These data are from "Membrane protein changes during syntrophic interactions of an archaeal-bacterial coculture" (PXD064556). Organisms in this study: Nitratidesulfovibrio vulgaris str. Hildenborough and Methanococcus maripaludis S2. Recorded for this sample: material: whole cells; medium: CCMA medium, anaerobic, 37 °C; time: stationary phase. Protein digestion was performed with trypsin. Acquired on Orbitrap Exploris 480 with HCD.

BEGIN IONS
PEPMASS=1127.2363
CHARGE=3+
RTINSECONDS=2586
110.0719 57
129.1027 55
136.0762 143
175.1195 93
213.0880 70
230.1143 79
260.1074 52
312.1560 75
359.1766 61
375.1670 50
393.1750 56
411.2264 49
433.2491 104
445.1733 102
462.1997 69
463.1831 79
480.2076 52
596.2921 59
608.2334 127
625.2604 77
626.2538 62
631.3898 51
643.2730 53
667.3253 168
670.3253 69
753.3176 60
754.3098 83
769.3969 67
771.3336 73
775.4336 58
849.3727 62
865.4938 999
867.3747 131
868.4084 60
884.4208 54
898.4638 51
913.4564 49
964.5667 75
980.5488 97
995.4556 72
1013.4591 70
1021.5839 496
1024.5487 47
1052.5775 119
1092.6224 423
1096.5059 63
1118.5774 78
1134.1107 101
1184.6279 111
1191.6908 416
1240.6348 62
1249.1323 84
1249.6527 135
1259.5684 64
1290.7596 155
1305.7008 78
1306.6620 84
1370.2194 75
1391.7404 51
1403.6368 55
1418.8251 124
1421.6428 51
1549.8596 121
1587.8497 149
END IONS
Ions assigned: y1 = 175.1195; y5 = 631.3898; y7 = 865.4938; y7++ = 433.2491; y8 = 964.5667; y9 = 1021.5839; y10 = 1092.6224; y11 = 1191.6908; y12 = 1290.7596; y13 = 1418.8251; b2 = 213.0880; b4 = 463.1831; b5 = 626.2538; b6 = 754.3098; b4-H2O = 445.1733; b5-H2O = 608.2334; b7-H2O = 849.3727; PDV internal = 312.1560; PDVV internal = 411.2264; immonium H = 110.0719; immonium Y = 136.0762
Peptide matches:
#1 [-17.0265]-QTYSYQLETYGSPDVVM[+15.9949]QVVAGVPHTEILR (80%)
#2 [-17.0265]-QTYSYQLETYGSP[+15.9949]DVVMQVVAGVPHTEILR (10%)
Source protein: Universal stress protein family (DVU_0261, Q72FF3) | Location: 75-104 | Precursor neutral mass: 3378.687 Da